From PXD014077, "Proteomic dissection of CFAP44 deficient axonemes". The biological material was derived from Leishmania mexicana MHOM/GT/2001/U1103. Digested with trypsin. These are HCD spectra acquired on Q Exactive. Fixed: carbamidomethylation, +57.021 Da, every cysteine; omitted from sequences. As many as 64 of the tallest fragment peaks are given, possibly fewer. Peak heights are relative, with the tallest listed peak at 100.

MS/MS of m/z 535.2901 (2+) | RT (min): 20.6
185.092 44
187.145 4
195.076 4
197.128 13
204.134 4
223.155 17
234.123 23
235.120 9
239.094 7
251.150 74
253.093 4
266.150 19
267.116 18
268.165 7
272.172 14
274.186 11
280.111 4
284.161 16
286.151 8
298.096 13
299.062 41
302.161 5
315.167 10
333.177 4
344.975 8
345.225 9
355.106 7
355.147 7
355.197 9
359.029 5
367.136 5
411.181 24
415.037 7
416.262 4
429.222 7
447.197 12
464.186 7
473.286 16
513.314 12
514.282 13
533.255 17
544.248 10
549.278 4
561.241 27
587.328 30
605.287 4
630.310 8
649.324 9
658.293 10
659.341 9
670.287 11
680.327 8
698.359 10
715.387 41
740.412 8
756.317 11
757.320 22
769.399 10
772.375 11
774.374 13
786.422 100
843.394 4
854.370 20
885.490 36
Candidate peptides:
1. SPVAQNGAGLR (99%)
Calculated monoisotopic mass: 1068.5676 Da
Share of listed intensity explained: 37%
Bonds covered: 7 of 10
Source protein: Peptidase M28 domain-containing protein (LMXM_26_1040, E9AY83)
Species: Leishmania mexicana
Neutral mass: 1068.566 Da
Fragment annotation:
185.092 44 b2
187.145 4 ?
195.076 4 ?
197.128 13 ?
204.134 4 ?
223.155 17 ?
234.123 23 ?
235.120 9 ?
239.094 7 ?
251.150 74 ?
253.093 4 ?
266.150 19 b3-H2O
267.116 18 ?
268.165 7 int. PVA
272.172 14 ?
274.186 11 ?
280.111 4 ?
284.161 16 b3
286.151 8 ?
298.096 13 ?
299.062 41 ?
302.161 5 ?
315.167 10 ?
333.177 4 ?
344.975 8 ?
345.225 9 y3
355.106 7 ?
355.147 7 ?
355.197 9 b4
359.029 5 ?
367.136 5 ?
411.181 24 ?
415.037 7 ?
416.262 4 y4
429.222 7 ?
447.197 12 ?
464.186 7 ?
473.286 16 y5
513.314 12 ?
514.282 13 ?
533.255 17 ?
544.248 10 ?
549.278 4 ?
561.241 27 ?
587.328 30 y6
605.287 4 ?
630.310 8 ?
649.324 9 ?
658.293 10 ?
659.341 9 ?
670.287 11 ?
680.327 8 ?
698.359 10 y7-NH3
715.387 41 y7
740.412 8 ?
756.317 11 ?
757.320 22 ?
769.399 10 y8-NH3
772.375 11 ?
774.374 13 ?
786.422 100 y8
843.394 4 ?
854.370 20 ?
885.490 36 y9